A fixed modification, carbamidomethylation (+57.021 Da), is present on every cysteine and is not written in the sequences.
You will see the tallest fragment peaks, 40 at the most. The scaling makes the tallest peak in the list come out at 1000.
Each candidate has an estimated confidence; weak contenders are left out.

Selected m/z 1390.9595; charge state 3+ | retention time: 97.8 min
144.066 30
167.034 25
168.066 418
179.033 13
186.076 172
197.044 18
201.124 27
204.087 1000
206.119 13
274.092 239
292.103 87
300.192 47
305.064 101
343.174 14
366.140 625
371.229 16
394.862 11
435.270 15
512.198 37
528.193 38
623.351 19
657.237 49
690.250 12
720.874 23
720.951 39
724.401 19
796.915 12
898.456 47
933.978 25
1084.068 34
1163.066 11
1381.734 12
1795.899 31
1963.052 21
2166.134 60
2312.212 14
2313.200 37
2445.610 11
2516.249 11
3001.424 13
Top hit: TVVAPSTEGGLNLTSTFLR with an N-glycan of about 2206 Da, composition not settled, taking the precursor as the M+2 isotope peak, fairly high
Neutral mass: 4169.857 Da
Interpreted peaks: 204.087: HexNAc | 366.140: HexHexNAc | 168.066: HexNAc-2H2O | 274.092: NeuAc-H2O | 186.076: HexNAc-H2O | 292.103: NeuAc | 2166.134: Y1+ | 657.237: HexHexNAcNeuAc | 898.456: Y4+++ | 300.192: b3+ | 528.193: Hex2HexNAc | 2313.200: Y1+Fuc+ isotope | 512.198: HexHexNAcFuc | 144.066: HexNAc fragment | 201.124: b2+ | 1963.052: Y0+ | 623.351: y5+ | 724.401: y6+ | 371.229: b4+ | 435.270: y3+ | 2312.212: Y1+Fuc+ | 796.915: y15++

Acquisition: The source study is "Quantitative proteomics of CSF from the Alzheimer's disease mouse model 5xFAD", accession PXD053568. Sample: Mus musculus. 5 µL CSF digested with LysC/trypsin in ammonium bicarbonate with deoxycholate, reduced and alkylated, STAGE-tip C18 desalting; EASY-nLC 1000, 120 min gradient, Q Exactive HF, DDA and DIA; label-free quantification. Recorded for this sample: material: cerebrospinal fluid. Proteins were digested with trypsin. Recorded with HCD fragmentation (instrument: Q Exactive HF).